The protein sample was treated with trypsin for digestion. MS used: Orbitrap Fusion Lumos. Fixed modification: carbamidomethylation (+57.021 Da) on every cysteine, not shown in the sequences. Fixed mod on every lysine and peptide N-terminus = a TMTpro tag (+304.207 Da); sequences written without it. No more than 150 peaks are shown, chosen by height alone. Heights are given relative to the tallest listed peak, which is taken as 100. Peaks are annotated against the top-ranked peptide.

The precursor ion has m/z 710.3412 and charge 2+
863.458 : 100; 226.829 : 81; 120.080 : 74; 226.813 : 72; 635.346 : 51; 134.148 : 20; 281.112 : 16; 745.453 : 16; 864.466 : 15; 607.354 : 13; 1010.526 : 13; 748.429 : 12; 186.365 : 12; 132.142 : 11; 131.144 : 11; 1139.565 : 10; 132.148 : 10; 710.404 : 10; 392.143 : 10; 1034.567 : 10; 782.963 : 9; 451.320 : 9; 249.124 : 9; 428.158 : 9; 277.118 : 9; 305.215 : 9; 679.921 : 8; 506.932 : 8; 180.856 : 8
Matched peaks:
120.080: imm. F
131.144: reporter ion
132.142: reporter ion
132.148: reporter ion
134.148: reporter ion
249.124: int FE-CO
277.118: int FE
281.112: y(2)+
305.215: intact tag
392.143: y(3)-H2O+
607.354: a(3)+
635.346: b(3)+
748.429: b(4)+
863.458: b(5)+
864.466: b(5)+ iso1
1010.526: b(6)+
1139.565: b(7)+
Candidate peptides:
1) GSWLDFEFD - 99%
PTMs: only the fixed ones
Elemental formula: C61[13C]7H91N11[15N]2O20
Precursor mass error: -0.0 ppm
Matched intensity: 61%
Bonds covered: 5 of 8
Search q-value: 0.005
Cleavage: one end was not made by the enzyme
Stretches of unproven order: G1-W3, F8-D9